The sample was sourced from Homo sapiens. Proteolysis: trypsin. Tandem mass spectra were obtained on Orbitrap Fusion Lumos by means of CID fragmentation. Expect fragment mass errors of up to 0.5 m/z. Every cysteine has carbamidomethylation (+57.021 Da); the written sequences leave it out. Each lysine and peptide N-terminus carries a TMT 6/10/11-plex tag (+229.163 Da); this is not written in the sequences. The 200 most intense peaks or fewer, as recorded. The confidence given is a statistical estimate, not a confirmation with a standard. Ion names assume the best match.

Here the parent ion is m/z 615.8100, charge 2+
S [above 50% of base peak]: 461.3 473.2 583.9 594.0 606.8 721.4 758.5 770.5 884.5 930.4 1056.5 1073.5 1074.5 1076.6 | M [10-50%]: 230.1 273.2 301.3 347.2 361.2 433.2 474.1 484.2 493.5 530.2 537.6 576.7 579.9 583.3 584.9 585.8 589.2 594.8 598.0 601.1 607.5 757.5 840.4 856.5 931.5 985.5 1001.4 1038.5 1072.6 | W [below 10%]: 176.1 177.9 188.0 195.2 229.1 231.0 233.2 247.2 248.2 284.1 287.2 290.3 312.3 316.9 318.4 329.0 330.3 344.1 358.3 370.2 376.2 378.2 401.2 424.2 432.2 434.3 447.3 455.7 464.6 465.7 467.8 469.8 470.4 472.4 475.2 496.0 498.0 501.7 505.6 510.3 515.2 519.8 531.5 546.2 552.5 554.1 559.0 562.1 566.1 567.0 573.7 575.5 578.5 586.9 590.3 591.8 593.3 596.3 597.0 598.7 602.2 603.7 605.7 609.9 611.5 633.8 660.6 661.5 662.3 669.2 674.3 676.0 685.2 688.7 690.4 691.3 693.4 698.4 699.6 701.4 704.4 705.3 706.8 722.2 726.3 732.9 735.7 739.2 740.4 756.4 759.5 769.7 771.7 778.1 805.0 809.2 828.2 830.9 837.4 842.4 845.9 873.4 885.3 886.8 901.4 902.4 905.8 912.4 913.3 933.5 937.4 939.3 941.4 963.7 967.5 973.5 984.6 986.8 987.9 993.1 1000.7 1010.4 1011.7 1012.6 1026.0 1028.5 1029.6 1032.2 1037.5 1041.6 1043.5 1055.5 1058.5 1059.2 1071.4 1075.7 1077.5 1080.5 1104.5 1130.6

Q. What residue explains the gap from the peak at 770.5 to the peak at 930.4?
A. Observed difference: 159.9. Matching residue: cysteine (C) with carbamidomethylation. Residue mass: 160.0.

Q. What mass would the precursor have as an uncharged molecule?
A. 1229.605 Da, from (m/z − 1.00728) × 2.

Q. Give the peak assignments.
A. 347.2 = y3 +TAR | 510.3 = y4 +Y | 770.5 = y6 +PY | 930.4 = y7 +C | 301.3 = b1 +A | 461.3 = b2 +C | 721.4 = b4 +PY | 884.5 = b5 +Y | 985.5 = b6 +T | 1056.5 = b7 +A | 330.3 = y3-NH3 | 912.4 = y7-H2O | 967.5 = b6-H2O | 1038.5 = b7-H2O | 273.2 = a1 | 433.2 = a2 | 530.2 = a3 | 606.8 = p-H2O^2 | 722.2 = b4 iso1 | 885.3 = b5 iso1 | 931.5 = y7 iso1

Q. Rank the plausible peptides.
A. ACPYYTAR
Chance of being right: 0.98

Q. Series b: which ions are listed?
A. b1, b2, b4, b5, b6 and b7.

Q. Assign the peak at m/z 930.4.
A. m/z 930.4 is labelled y7, which refers to the last 7 residues (CPYYTAR), charge 1+.

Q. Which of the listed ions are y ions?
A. y3, y4, y6 and y7.

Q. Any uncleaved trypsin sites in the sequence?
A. Zero.